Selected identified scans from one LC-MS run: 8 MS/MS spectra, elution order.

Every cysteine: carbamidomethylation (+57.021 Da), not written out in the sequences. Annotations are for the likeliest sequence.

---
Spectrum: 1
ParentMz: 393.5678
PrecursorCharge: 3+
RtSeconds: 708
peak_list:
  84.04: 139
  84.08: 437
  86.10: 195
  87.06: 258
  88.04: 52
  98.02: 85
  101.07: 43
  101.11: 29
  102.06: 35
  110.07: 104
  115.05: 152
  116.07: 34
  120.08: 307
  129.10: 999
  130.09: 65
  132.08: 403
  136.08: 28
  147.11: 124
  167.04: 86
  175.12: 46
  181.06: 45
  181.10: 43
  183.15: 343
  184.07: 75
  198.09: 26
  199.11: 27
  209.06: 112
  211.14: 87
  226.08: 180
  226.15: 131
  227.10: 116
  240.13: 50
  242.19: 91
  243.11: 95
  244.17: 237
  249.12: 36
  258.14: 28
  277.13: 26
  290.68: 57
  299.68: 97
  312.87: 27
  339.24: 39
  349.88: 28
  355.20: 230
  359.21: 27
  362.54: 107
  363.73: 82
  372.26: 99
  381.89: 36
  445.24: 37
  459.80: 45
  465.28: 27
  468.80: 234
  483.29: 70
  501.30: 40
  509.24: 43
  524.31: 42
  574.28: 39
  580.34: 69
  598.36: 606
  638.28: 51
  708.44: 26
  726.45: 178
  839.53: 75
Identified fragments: y1 (147.11) | y2 (244.17) | y3 (372.26) | y4 (501.30) | y5 (598.36) | y5^2+ (299.68) | y6 (726.45) | y6^2+ (363.73) | y7 (839.53) | y8^2+ (468.80) | y8^3+ (312.87) | b2 (243.11) | y1-H2O (129.10) | y1-NH3 (130.09) | y2-H2O (226.15) | y4-H2O (483.29) | y5-H2O (580.34) | y5-H2O^2+ (290.68) | y6-H2O (708.44) | y8-H2O^2+ (459.80) | y9-NH3^2+ (524.31) | b2-NH3 (226.08) | a1 (87.06) | int. PLK (339.24) | int. KPE (355.20) | E-H2O immonium (84.04) | K-NH3 immonium (84.08) | L/I immonium (86.10) | Q immonium (101.07) | K immonium (101.11) | E immonium (102.06)
Candidates, best first:
1. NQPLKPEKPK (99%)
Calculated monoisotopic mass: 1177.6819 Da
Order not shown by the fragments: N1-Q2

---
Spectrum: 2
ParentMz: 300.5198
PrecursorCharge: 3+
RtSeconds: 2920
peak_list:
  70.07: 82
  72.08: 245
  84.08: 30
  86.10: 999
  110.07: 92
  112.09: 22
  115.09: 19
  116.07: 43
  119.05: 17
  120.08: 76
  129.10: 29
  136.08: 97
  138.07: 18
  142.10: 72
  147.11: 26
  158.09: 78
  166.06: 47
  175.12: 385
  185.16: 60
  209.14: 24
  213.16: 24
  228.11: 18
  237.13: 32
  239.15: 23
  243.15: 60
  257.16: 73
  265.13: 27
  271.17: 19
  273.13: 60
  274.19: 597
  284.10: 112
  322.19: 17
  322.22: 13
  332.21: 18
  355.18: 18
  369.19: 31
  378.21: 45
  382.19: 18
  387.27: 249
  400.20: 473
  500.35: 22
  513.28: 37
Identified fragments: y1 (175.12) | y2 (274.19) | y3 (387.27) | y4 (500.35) | b3 (400.20) | b4 (513.28) | y1-NH3 (158.09) | y2-NH3 (257.16) | b3-H2O (382.19) | a2 (273.13) | int. VL-CO (185.16) | int. HV-CO (209.14) | int. VL (213.16) | int. HV (237.13) | V immonium (72.08) | L/I immonium (86.10) | H immonium (110.07) | R-NH3 immonium (112.09) | Y immonium (136.08)
Candidates, best first:
1. YHVLLVR (95%)
Calculated monoisotopic mass: 898.5389 Da
Order not shown by the fragments: Y1-V3

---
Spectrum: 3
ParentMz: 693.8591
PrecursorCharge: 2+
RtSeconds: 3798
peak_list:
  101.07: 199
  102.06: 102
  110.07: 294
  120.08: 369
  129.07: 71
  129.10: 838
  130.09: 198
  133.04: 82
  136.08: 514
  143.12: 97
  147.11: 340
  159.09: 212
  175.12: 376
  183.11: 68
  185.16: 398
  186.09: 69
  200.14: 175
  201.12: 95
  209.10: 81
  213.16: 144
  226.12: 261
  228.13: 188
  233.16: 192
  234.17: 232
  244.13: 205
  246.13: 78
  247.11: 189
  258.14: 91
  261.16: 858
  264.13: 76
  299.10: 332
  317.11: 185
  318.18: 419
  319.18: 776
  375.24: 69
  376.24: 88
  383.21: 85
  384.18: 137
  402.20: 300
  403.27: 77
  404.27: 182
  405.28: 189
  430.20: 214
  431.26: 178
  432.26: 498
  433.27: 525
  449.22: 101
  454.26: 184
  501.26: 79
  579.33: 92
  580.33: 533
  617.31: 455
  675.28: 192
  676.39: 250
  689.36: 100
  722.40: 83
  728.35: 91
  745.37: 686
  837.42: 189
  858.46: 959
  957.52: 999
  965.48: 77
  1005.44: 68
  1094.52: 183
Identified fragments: y1 (175.12) | y3 (383.21) | y4 (454.26) | y5 (617.31) | y6 (745.37) | y7 (858.46) | y8 (957.52) | b4 (317.11) | b5 (430.20) | y6-NH3 (728.35) | b4-H2O (299.10) | a5 (402.20) | int. SGI (258.14) | Q immonium (101.07) | H immonium (110.07) | Y immonium (136.08)
Candidates, best first:
1. GDSGIVLQYAHAR (99%)
Calculated monoisotopic mass: 1385.7052 Da
Order not shown by the fragments: G1-G4, H11-A12

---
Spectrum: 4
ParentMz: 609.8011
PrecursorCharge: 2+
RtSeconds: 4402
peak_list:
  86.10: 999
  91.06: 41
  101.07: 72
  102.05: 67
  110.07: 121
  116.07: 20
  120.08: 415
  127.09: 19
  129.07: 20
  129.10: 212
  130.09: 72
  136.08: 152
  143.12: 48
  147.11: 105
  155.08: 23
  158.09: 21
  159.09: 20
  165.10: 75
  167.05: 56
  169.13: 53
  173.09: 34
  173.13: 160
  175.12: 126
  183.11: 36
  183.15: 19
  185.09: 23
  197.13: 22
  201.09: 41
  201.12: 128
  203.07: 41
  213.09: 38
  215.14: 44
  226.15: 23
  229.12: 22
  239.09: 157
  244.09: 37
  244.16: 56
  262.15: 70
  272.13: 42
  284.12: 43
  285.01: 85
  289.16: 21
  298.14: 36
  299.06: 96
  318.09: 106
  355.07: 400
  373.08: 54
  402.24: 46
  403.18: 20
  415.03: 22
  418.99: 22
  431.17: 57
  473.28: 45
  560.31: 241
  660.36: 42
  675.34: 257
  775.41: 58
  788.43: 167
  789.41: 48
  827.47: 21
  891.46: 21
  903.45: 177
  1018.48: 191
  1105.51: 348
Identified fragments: y1 (175.12) | y2 (289.16) | y3 (402.24) | y4 (473.28) | y5 (560.31) | y6 (675.34) | y7 (788.43) | y8 (903.45) | y9 (1018.48) | y10 (1105.51) | b2 (201.12) | b4 (431.17) | y1-NH3 (158.09) | y2-NH3 (272.13) | b2-H2O (183.11) | b3-H2O (298.14) | a2 (173.13) | a4 (403.18) | int. SD (203.07) | int. DL (229.12) | int. SDD (318.09) | L/I immonium (86.10)
Candidates, best first:
1. ISDDLDSALNR (99%)
Calculated monoisotopic mass: 1217.5888 Da
Order not shown by the fragments: none

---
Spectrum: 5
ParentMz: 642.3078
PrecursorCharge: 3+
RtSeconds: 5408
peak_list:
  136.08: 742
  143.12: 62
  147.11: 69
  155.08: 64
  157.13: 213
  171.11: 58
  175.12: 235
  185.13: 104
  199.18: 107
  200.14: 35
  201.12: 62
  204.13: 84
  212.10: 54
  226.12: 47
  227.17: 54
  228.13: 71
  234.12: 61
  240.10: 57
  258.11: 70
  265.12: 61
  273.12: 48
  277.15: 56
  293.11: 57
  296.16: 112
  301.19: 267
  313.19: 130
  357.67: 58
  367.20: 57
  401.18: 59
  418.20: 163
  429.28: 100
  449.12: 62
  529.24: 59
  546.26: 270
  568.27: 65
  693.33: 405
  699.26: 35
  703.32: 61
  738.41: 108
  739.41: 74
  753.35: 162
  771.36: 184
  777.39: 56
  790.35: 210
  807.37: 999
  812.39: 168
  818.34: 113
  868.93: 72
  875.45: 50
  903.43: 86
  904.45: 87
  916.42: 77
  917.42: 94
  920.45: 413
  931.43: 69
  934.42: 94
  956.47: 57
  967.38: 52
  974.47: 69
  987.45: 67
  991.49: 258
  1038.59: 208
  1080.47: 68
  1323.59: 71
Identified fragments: y1 (175.12) | y3 (418.20) | y4 (546.26) | y5 (693.33) | y6 (807.37) | y7 (920.45) | y8 (991.49) | b3 (313.19) | b9 (771.36) | b10 (934.42) | y2-NH3 (273.12) | y3-NH3 (401.18) | y4-NH3 (529.24) | y4-NH3^2+ (265.12) | y6-NH3 (790.35) | y7-NH3 (903.43) | y8-NH3 (974.47) | b3-NH3 (296.16) | b4-NH3 (367.20) | b6-H2O (568.27) | b9-H2O (753.35) | b10-H2O (916.42) | b11-H2O (987.45) | int. AL-CO (157.13) | int. AL (185.13) | int. IN-CO (200.14) | int. IN (228.13) | Y immonium (136.08)
Candidates, best first:
1. QALADSAGGYAINFQQDR (99%)
Calculated monoisotopic mass: 1923.9075 Da
Order not shown by the fragments: Q1-L3, A4-G9, Q16-D17

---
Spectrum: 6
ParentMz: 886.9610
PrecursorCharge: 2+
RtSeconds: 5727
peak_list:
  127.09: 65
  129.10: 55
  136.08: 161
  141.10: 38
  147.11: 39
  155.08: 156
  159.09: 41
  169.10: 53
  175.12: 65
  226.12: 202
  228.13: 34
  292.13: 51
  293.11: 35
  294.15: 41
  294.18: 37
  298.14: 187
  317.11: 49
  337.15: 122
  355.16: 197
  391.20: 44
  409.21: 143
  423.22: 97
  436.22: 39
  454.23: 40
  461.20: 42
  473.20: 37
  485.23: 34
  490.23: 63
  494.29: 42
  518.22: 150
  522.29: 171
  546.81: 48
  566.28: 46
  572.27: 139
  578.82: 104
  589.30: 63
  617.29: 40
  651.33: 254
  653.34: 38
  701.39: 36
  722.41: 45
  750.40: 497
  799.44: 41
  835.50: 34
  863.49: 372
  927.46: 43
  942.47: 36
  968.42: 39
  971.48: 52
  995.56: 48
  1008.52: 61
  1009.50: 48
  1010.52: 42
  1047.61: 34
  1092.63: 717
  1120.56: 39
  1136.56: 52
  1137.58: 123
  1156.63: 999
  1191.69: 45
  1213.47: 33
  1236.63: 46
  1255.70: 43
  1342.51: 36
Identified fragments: y1 (147.11) | y2 (294.15) | y10 (1156.63) | y10^2+ (578.82) | y11 (1255.70) | b2 (155.08) | b3 (226.12) | b4 (355.16) | b5 (518.22) | b6 (617.29) | y1-H2O (129.10) | y10-CH4SO (1092.63) | y10-CH4SO^2+ (546.81) | b4-H2O (337.15) | b11-H2O (1120.56) | a2 (127.09) | a5 (490.23) | a6 (589.30) | int. VPP (294.18) | int. PAE (298.14) | int. PPVE (423.22) | int. PAEY (461.20) | int. PPVEV (522.29) | int. PPVEVE (651.33) | int. PVEVEV (653.34) | Y immonium (136.08)
Candidates, best first:
1. GPAEYVPPVEVEVIM[Oxidation]K (90%)
Calculated monoisotopic mass: 1771.9066 Da
Order not shown by the fragments: G1-P2, P7-I14

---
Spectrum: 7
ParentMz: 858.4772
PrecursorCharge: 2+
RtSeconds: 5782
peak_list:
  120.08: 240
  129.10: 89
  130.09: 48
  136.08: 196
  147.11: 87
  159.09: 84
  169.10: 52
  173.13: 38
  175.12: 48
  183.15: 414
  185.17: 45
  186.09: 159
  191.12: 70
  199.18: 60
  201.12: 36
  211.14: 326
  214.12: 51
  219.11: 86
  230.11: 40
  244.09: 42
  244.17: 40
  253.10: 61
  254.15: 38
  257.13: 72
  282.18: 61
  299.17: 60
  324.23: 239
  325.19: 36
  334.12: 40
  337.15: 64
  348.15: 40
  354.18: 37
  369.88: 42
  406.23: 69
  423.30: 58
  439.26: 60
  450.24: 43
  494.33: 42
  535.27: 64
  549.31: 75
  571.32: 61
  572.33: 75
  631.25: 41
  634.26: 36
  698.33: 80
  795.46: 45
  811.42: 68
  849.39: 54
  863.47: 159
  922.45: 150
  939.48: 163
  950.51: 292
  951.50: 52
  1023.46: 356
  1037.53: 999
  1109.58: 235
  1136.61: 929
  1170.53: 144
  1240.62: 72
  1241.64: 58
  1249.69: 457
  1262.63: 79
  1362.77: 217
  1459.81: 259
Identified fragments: y1 (175.12) | y4 (549.31) | y7 (863.47) | y8 (950.51) | y9 (1037.53) | y10 (1136.61) | y11 (1249.69) | y12 (1362.77) | y13 (1459.81) | b2 (186.09) | b3 (257.13) | b4 (354.18) | b4-NH3 (337.15) | b5-NH3 (450.24) | int. AP (169.10) | int. PI-CO (183.15) | int. PI (211.14) | int. API (282.18) | int. PII (324.23) | int. PIIV (423.30) | F immonium (120.08)
Candidates, best first:
1. ANAPIIVSSSNIFVQR (99%)
Calculated monoisotopic mass: 1714.9366 Da
Order not shown by the fragments: A1-N2, S10-I12, F13-Q15

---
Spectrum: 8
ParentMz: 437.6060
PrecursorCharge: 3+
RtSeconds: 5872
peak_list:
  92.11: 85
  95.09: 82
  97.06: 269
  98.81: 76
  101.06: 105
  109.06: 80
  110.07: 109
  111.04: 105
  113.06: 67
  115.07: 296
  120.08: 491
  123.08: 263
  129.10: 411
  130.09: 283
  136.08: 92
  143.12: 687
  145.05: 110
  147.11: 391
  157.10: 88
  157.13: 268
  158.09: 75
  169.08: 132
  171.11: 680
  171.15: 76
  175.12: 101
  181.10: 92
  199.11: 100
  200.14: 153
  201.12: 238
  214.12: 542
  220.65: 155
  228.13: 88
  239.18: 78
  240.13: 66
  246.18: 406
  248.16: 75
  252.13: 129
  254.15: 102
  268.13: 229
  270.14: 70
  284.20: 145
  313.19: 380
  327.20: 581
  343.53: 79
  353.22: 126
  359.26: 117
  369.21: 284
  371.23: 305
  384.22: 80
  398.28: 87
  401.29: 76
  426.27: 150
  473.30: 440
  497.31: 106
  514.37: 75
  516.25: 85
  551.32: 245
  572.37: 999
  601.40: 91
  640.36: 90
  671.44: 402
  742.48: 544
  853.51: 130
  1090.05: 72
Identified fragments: y1 (147.11) | y2 (246.18) | y3 (359.26) | y4 (473.30) | y5 (572.37) | y6 (671.44) | y7 (742.48) | b2 (171.11) | b3 (284.20) | b4 (371.23) | b7 (640.36) | y1-H2O (129.10) | y1-NH3 (130.09) | b4-H2O (353.22) | b6-H2O (551.32) | a2 (143.12) | int. PT-H2O (181.10) | int. PT (199.11) | int. NL-CO (200.14) | int. IS (201.12) | int. VN (214.12) | int. NL (228.13) | int. PTA-H2O (252.13) | int. PTA (270.14) | int. VVN (313.19) | int. VNL (327.20) | int. AISP (369.21) | int. AVVN (384.22) | int. VVNL (426.27)
Candidates, best first:
1. VAISPTAVVNLVK (99%)
Calculated monoisotopic mass: 1309.7969 Da
Order not shown by the fragments: V1-A2, P5-T6

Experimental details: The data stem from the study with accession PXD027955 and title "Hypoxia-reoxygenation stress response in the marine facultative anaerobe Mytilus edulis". The sample originates from Mytilus edulis. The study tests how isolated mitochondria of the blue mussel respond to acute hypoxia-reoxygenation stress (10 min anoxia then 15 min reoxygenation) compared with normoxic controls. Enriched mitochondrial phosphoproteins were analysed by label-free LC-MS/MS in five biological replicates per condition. Experimental condition: material: digestive gland mitochondria; extract: phosphoprotein enrichment; treatment: hypoxia-reoxygenation (10 min anoxia, 15 min reoxygenation). Protein digestion was performed with trypsin. Recorded on Q Exactive.